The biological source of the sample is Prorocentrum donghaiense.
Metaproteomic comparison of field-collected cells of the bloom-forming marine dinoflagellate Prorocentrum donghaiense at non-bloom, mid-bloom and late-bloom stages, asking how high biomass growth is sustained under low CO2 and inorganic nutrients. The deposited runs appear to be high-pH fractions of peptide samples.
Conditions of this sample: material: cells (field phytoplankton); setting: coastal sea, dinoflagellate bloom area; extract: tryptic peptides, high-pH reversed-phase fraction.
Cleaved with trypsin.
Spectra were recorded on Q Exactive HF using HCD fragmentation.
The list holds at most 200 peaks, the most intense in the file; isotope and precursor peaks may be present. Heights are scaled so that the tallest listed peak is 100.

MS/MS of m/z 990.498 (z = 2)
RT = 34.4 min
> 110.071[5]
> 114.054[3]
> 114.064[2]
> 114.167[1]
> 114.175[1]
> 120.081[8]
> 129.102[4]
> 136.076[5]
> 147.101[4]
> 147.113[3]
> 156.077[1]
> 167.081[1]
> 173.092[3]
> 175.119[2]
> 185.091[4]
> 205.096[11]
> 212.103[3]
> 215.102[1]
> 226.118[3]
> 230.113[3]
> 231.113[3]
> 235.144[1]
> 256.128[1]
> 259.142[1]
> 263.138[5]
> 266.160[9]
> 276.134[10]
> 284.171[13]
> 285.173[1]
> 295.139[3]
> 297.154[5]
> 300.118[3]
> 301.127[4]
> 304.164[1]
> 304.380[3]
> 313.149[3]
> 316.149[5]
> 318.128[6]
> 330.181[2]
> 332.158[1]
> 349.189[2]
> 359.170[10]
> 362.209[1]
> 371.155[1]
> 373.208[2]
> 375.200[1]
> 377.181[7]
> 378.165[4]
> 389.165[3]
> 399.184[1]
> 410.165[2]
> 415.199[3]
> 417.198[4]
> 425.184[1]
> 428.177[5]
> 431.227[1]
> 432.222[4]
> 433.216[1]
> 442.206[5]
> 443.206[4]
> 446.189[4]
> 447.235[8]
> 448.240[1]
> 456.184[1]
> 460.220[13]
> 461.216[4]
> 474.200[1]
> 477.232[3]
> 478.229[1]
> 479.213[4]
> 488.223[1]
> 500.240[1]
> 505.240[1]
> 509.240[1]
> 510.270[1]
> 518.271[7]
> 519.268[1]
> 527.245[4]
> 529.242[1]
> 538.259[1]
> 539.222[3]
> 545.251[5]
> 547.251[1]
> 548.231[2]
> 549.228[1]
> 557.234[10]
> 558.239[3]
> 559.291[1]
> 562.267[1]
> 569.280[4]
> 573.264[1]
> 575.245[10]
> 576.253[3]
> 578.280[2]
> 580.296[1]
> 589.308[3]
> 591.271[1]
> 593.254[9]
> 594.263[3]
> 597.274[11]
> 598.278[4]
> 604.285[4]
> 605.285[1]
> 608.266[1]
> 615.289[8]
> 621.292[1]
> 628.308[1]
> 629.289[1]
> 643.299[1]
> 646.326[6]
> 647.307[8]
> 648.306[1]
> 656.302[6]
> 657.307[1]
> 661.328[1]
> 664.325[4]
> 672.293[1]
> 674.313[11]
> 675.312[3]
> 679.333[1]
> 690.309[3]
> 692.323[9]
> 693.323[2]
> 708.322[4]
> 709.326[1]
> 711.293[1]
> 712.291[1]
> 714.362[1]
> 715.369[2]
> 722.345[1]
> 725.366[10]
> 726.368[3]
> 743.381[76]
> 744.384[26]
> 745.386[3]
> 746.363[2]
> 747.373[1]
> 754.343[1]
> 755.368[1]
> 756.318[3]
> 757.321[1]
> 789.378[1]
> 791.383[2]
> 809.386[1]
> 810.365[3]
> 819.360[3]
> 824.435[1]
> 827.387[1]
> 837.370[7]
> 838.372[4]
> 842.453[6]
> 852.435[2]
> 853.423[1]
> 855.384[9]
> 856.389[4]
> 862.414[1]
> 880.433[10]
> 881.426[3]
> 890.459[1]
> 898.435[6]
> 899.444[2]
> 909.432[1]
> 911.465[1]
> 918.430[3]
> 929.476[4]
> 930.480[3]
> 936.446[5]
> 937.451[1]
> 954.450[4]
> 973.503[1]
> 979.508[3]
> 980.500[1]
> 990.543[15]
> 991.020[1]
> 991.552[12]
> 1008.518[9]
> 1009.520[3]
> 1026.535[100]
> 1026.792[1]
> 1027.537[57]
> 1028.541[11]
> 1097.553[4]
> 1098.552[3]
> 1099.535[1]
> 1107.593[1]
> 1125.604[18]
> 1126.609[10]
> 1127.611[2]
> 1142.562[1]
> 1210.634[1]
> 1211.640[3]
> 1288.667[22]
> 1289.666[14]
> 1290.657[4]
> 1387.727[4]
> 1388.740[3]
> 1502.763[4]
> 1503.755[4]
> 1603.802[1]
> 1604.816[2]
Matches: no confident match